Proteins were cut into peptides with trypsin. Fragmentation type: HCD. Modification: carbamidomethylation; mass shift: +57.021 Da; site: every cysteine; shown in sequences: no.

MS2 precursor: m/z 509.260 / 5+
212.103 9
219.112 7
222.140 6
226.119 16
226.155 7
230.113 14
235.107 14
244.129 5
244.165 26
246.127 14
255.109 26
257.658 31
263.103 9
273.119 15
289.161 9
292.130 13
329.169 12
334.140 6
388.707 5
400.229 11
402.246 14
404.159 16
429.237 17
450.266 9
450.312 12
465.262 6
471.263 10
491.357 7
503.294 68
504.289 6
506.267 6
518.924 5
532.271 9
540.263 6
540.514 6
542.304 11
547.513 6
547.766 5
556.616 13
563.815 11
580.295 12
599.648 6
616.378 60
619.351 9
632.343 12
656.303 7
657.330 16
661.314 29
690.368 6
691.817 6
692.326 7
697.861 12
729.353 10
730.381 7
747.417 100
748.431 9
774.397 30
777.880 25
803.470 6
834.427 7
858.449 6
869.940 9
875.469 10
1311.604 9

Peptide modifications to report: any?
No, none to report.

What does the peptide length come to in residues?
It has 22 residues.

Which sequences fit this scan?
RKDAADFAICMHAGRLDEQLPK [almost certain, 99%]

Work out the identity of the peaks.
226.155	y2-H2O
244.165	y2
329.169	b6++
334.140	internal-ADF
400.229	b3
471.263	b4
518.924	y13+++
542.304	b5
556.616	y14+++
563.815	y10++
580.295	y15+++
632.343	y11++
657.330	b6
697.861	y12++
729.353	b19+++
777.880	y13++
834.427	y14++
869.940	y15++

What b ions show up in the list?
b3, b4, b5, b6 and b19.

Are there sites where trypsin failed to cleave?
Missed cleavages: 3; C-terminal to R1, K2 and R15.